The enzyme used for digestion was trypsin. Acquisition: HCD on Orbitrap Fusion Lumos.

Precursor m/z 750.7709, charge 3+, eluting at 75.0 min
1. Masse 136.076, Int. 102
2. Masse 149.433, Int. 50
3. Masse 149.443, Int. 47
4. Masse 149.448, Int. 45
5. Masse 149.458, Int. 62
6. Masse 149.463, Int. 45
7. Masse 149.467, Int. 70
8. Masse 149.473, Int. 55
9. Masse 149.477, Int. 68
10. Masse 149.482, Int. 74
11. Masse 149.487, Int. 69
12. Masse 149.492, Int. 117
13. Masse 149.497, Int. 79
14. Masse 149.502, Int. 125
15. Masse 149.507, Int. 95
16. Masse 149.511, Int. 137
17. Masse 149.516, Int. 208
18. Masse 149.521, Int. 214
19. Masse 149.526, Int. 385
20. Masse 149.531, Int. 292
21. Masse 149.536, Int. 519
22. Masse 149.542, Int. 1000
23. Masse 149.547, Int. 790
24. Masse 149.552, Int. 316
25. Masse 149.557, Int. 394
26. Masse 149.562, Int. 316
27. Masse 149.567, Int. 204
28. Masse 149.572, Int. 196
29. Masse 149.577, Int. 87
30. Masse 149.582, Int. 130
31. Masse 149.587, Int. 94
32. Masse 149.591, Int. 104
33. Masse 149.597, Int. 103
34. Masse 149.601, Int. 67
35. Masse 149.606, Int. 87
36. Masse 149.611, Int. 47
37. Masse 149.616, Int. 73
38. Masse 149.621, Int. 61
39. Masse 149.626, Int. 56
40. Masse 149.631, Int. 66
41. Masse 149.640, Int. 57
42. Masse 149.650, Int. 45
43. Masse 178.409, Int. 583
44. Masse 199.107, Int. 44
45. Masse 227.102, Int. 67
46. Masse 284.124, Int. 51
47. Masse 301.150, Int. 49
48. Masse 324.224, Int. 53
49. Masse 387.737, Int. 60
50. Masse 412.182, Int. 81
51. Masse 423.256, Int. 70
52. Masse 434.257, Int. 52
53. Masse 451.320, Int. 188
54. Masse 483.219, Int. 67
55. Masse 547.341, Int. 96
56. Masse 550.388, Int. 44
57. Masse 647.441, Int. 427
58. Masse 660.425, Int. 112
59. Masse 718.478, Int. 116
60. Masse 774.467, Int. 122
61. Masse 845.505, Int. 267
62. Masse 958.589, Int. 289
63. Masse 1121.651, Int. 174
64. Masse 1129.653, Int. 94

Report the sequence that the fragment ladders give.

In neutral form, the 3+ precursor at m/z 750.7709 has a mass of 2249.291 Da.

With water plus a proton (19.018) as the starting point, the y ladder from the C-terminus reads:
y1 451.320: +432.302 = K(+304.21)
y2 550.388: +99.068 = V
y3 647.441: +97.053 = P
y4 718.478: +71.037 = A
y? 1129.653: +411.175 = a gap that this step does not resolve
MH+ minus the last y ion: 1120.65 = a gap that this step does not resolve

b fragments, read from the N-terminus, starting with one proton (1.007):
b1 434.257: +433.250 = E with the terminal +304.21
b2 547.341: +113.084 = L/I
b3 660.425: +113.084 = L/I
b4 774.467: +114.042 = N
b5 845.505: +71.038 = A
b6 958.589: +113.084 = L/I
b7 1121.651: +163.062 = Y

Result: [TMTpro]-ELLNALY<411.175>APVK[TMTpro], incomplete where a mass is shown. Each L may be isoleucine.

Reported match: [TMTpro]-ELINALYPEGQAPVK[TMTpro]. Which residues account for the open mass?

411.175 Da is PEGQ, whose residues add up to 411.175.
Calculated mass 2249.292 Da; observed 2249.291 Da.

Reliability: 0.99
What each peak is:
mz,ion
136.076,Imm-Y
284.124,internal PEG
324.224,y(3)++
412.182,internal PEGQ
434.257,b(1)
451.320,y(1)
483.219,internal PEGQA
547.341,b(2)
550.388,y(2)
647.441,y(3)
660.425,b(3)
718.478,y(4)
774.467,b(4)
845.505,b(5)
958.589,b(6)
1121.651,b(7)
1129.653,y(8)